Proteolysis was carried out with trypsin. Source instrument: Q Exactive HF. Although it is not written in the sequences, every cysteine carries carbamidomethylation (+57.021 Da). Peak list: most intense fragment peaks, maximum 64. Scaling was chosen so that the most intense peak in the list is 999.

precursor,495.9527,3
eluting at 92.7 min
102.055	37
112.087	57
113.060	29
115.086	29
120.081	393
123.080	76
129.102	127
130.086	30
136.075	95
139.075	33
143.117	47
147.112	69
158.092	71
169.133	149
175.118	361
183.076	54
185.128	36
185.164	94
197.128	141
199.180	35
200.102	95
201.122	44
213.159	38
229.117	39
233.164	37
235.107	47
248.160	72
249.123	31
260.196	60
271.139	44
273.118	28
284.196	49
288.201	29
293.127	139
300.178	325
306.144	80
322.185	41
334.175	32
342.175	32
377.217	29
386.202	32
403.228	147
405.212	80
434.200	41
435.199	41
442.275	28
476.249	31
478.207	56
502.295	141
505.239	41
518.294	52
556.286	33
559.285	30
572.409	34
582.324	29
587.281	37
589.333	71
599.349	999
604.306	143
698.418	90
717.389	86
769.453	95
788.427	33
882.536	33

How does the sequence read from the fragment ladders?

At charge 3+, a precursor m/z of 495.9527 gives a neutral mass of 1484.836 Da.

Take water plus a proton (19.018) as the start and read the y series from the C-terminus:
y1 175.118: +156.100 = R
y3 403.228: +228.110 = maybe D + L/I, or E + V, or M + P; order not shown
y4 502.295: +99.067 = V
y5 599.349: +97.054 = P
y6 698.418: +99.069 = V
y7 769.453: +71.035 = A
y8 882.536: +113.083 = L/I
Last y ion to whole peptide (MH+): 603.31 = residues not identified by this step

The b series goes from the N-terminus, and its starting value is a proton (1.007):
b2 200.102: +199.095 = maybe A + Q; order not shown
b3 271.139: +71.037 = A
b4 342.175: +71.036 = A
b5 505.239: +163.064 = Y
b6 604.306: +99.067 = V
b7 717.389: +113.083 = L/I
b8 788.427: +71.038 = A

Sequence with mass gaps: [199.095]AAYVLAVPV[228.110]R. Each L may be isoleucine.

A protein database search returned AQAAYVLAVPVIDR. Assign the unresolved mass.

Gap 199.095 -> AQ (199.096)
Gap 228.110 -> ID (228.111)
Total: 1484.835 Da calculated, 1484.836 Da from the precursor.

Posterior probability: 99%
Fragment ions: 175.12 = y1 | 403.23 = y3 | 502.30 = y4 | 599.35 = y5 | 300.18 = y5++ | 698.42 = y6 | 769.45 = y7 | 882.54 = y8 | 200.10 = b2 | 271.14 = b3 | 342.18 = b4 | 505.24 = b5 | 604.31 = b6 | 717.39 = b7 | 788.43 = b8 | 158.09 = y1-NH3 | 273.12 = y2-NH3 | 386.20 = y3-NH3 | 582.32 = y5-NH3 | 183.08 = b2-NH3 | 587.28 = b6-NH3 | 169.13 = int VP-CO | 185.13 = int LA | 185.16 = int VL-CO | 197.13 = int VP | 201.12 = int ID-CO | 213.16 = int VL | 229.12 = int ID | 235.11 = int AY | 284.20 = int VLA | 306.14 = int AAY | 334.18 = int AYV | 405.21 = int AAYV | 434.20 = int QAAY | 112.09 = immonium R-NH3 | 136.08 = immonium Y